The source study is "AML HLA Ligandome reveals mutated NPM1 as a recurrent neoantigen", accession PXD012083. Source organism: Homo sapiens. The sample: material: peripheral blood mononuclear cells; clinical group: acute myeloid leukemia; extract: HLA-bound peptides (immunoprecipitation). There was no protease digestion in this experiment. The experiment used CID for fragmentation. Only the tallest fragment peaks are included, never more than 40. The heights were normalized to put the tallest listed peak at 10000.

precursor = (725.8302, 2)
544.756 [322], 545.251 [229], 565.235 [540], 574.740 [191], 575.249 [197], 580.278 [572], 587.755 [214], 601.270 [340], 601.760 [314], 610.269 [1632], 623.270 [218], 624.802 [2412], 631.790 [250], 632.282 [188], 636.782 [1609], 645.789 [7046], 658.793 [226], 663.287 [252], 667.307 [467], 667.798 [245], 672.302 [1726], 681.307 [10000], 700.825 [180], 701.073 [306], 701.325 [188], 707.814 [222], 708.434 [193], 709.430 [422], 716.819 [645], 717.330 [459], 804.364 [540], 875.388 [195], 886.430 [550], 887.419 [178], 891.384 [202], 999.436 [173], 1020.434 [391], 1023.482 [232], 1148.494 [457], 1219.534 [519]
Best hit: SDPQHPAASEGAAAAA [99%]
Modified residues: none; Chemical formula: C59H91N19O24; Calculated mass: 1449.6484 Da; Error: -1.8 ppm; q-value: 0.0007; Protein match: Synaptic vesicle membrane protein VAT-1 homolog (VAT1, Q99536); Residues: 27-42; Taxon: Homo sapiens; Observed mass: 1449.646 Da
Fragment matches:
| m/z | ion |
|---|---|
| 886.430 | y11 |
| 1023.482 | y12 |
| 624.802 | y14++ |
| 565.235 | b5 |
| 804.364 | b8 |
| 891.384 | b9 |
| 1020.434 | b10 |
| 1148.494 | b12 |
| 1219.534 | b13 |
| 610.269 | b13++ |
| 645.789 | b14++ |
| 681.307 | b15++ |
| 601.270 | b13-H2O++ |
| 601.760 | b13-NH3++ |
| 636.782 | b14-H2O++ |
| 672.302 | b15-H2O++ |
| 716.819 | parent-H2O++ |